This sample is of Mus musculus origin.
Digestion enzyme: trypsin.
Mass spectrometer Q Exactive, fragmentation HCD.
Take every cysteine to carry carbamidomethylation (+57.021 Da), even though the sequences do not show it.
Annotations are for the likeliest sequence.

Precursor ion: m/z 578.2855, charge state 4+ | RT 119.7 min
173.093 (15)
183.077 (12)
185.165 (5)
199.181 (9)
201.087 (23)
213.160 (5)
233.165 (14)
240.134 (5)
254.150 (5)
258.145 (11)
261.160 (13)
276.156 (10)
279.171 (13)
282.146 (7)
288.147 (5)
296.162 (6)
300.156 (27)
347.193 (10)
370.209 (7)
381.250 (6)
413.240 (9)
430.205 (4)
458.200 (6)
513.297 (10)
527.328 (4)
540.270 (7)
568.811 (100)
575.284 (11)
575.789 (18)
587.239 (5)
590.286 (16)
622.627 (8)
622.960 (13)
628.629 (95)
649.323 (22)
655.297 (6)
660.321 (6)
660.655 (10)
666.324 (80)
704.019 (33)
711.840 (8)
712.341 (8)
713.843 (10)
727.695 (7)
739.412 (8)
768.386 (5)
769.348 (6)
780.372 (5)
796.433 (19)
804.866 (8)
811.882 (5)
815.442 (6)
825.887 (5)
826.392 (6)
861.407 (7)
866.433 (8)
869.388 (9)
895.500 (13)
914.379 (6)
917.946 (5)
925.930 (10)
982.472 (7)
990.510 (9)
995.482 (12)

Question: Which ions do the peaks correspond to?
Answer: 276.156 is y2 +EK | 347.193 is y3 +A | 575.284 is y5 +PM | 288.147 is y5(2+) | 540.270 is y10(2+) | 575.789 is y11(2+) +A | 649.323 is y12(2+) +F | 713.843 is y13(2+) +E | 590.286 is y16(3+) +RGE | 628.629 is y17(3+) +D | 666.324 is y18(3+) +I | 704.019 is y19(3+) +L | 727.695 is y20(3+) +A | 201.087 is b2 +EA | 982.472 is b18(2+) | 258.145 is y2-H2O | 183.077 is b2-H2O | 296.162 is b3-H2O | 866.433 is b8-H2O | 995.482 is b9-H2O | 173.093 is a2 | 413.240 is internal-ALID | 458.200 is internal-DRGE

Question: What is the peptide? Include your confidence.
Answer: EALIDRGEEFAGRGSFPMAEK - very strong, 99%
Another precursor seems to contribute: FLVGPDGVPVR, 2+, precursor 578.33. Ions: 261.160 is b2 | 527.328 is y5 | 739.412 is y7 | 796.433 is y8 | 895.500 is y9